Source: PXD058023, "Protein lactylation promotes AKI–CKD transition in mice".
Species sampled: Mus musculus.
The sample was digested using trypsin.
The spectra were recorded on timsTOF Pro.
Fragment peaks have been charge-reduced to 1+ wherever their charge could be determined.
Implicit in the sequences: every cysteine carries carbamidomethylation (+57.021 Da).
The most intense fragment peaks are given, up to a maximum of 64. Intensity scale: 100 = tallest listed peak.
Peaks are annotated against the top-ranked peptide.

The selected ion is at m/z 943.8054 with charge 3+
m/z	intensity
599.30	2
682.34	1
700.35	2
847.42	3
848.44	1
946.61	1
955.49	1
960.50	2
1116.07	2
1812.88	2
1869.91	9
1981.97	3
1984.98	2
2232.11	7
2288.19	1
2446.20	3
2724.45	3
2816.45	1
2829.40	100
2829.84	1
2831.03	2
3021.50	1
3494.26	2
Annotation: y7 at 848.44, y16 at 1812.88, y17 +G at 1869.91, y20^2 +TFI at 1116.07, b6 at 599.30, b7 +T at 700.35, b8 +F at 847.42, b9 +I at 960.50, b19 at 1981.97, b7-H2O at 682.34, p at 2829.40
Proposed peptide: LAAEDVTFIGPDTHAIQAMGDK(lac)IESK (0.35)